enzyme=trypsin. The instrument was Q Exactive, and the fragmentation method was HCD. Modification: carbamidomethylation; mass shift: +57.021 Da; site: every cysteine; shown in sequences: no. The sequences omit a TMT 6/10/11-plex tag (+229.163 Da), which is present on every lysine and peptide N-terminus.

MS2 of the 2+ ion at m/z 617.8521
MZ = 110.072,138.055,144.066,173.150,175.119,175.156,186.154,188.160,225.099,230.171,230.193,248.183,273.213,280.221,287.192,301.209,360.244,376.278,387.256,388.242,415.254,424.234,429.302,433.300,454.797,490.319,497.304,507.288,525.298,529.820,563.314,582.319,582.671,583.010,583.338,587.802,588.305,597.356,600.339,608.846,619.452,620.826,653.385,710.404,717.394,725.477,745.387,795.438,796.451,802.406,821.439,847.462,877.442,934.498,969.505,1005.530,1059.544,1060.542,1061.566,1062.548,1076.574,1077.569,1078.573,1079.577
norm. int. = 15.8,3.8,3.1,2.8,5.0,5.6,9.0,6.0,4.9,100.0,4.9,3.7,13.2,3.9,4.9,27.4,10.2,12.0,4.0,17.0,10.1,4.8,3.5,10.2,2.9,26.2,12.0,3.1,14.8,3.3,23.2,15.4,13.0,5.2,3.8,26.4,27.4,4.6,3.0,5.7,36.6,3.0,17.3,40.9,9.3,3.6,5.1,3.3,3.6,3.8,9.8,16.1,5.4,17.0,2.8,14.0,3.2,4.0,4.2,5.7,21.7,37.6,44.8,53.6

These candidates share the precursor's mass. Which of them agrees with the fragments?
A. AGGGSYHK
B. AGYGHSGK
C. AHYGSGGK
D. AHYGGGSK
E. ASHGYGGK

The answer is E.

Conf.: confident
What each peak is: {"110.072": "immonium H", "230.171": "tag ion", "273.213": "a1", "301.209": "b1", "360.244": "a2", "376.278": "y1", "388.242": "b2", "424.234": "y6++", "433.300": "y2", "490.319": "y3", "497.304": "a3", "507.288": "b3-H2O", "525.298": "b3", "582.319": "b4", "608.846": "prec-H2O++", "653.385": "y4", "710.404": "y5", "717.394": "a5", "745.387": "b5", "802.406": "b6", "847.462": "y6", "934.498": "y7"}